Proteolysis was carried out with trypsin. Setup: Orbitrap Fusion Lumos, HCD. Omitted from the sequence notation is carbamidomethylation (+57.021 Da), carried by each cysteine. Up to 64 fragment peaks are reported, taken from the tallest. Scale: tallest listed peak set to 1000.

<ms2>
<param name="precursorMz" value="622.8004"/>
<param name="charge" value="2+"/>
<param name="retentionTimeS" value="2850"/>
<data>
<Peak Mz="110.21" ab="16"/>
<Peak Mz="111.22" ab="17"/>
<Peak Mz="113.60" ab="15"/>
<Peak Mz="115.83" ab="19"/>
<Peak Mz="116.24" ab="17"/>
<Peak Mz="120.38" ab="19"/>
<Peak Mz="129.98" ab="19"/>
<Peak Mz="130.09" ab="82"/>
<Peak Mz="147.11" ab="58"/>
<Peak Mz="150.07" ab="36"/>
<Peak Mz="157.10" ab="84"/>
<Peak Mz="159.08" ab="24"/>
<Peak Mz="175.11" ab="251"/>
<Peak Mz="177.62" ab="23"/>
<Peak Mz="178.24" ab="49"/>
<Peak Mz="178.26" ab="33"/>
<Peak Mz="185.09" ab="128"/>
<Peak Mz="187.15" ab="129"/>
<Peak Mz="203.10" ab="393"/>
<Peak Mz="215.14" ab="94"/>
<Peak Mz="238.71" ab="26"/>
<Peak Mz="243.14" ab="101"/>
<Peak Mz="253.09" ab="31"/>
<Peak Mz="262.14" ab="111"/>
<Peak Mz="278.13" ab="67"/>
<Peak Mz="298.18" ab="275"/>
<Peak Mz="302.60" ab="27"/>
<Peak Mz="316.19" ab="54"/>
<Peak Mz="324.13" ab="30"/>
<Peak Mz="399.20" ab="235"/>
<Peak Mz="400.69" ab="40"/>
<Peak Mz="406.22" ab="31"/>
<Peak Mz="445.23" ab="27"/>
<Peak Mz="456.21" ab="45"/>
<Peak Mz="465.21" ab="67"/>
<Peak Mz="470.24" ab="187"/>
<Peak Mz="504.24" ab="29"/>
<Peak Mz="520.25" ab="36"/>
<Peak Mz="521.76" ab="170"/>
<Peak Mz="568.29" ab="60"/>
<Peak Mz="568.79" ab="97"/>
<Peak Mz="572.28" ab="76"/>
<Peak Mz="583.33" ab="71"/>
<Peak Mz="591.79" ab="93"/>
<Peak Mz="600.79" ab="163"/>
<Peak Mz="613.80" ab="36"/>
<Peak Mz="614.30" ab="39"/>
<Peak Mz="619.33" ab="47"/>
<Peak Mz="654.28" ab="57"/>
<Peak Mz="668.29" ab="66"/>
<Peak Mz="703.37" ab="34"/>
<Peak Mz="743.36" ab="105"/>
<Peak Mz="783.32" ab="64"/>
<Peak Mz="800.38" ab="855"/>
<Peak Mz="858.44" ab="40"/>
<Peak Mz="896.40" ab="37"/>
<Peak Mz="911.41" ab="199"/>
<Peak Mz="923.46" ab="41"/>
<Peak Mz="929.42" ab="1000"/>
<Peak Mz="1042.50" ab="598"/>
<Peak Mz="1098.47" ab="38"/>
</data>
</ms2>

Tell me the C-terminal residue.
The residue is lysine (K).

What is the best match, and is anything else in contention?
{"TTIEGCIAHDK": "99%"}

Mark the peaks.
130.09 [y1-NH3], 147.11 [y1], 175.11 [a2], 185.09 [b2-H2O], 187.15 [TI-CO internal], 203.10 [b2], 215.14 [TI internal], 243.14 [IE internal], 253.09 [HD internal], 262.14 [y2], 298.18 [b3-H2O], 316.19 [b3], 324.13 [AHD internal], 399.20 [y3], 400.69 [y7^2], 445.23 [b4], 456.21 [y8-H2O^2], 465.21 [y8^2], 470.24 [y4], 521.76 [y9^2], 572.28 [y10^2], 583.33 [y5], 613.80 [parent-H2O^2], 614.30 [parent-H2O^2 13C], 743.36 [y6], 800.38 [y7], 911.41 [y8-H2O], 929.42 [y8], 1042.50 [y9]

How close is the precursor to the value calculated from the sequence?
Against the calculated m/z of 622.8006, the error is -0.4 ppm.

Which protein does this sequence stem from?
Uncharacterized protein F42A8.1 (F42A8.1, Q09321), residues 143 to 153.

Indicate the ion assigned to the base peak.
The signal at m/z 929.42 is annotated y8: the last 8 residues (EGCIAHDK), charge 1+.